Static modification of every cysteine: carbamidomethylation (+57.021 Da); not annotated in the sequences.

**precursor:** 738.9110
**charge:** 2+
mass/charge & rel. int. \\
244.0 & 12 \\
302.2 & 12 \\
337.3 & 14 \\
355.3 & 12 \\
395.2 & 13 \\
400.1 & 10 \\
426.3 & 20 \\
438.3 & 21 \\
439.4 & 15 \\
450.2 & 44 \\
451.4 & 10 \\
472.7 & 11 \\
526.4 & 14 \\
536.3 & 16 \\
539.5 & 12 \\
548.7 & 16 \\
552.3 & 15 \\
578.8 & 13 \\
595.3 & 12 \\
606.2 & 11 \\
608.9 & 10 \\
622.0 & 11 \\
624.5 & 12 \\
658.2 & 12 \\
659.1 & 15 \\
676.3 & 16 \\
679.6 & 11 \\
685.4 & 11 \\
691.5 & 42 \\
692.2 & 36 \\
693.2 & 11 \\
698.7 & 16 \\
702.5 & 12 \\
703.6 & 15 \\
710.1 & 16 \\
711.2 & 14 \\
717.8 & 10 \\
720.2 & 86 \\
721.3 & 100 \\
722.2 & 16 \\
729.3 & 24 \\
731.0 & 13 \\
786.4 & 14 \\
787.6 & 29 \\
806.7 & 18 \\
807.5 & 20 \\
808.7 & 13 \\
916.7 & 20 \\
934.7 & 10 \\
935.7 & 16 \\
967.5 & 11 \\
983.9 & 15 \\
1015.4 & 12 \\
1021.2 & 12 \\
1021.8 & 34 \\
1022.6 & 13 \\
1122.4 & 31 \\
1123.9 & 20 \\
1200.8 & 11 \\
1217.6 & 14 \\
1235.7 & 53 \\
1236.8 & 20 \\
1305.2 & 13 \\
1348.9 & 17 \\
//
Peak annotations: 450.2: y3, 691.5: y5, 806.7: y6, 934.7: y7, 1021.8: y8, 1122.4: y9, 1235.7: y10, 1348.9: y11, 355.3: b3, 786.4: b7, 337.3: b3-18, 438.3: b4-18, 526.4: b5-17, 1236.8: y10 13C
Shortlist:
1. KLLTSQDLQFQR | 0.99
Bonds covered: 8 of 11; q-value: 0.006; Source protein: Probable helicase senataxin (Setx, A2AKX3); Position in protein: 1329-1340; Protein's organism: Mus musculus; Measured neutral mass: 1475.807 Da; Order not shown by the fragments: L8-Q9, F10-R12

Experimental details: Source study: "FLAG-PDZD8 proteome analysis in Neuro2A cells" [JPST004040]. The biological material was derived from Mus musculus. Conditions of this sample: strain: Neuro2A; material: cells; extract: anti-FLAG immunoprecipitate, SDS-PAGE gel. The protein sample was treated with trypsin for digestion. Note that the instrument was LTQ Orbitrap. Fragment m/z values are accurate only to about 0.5.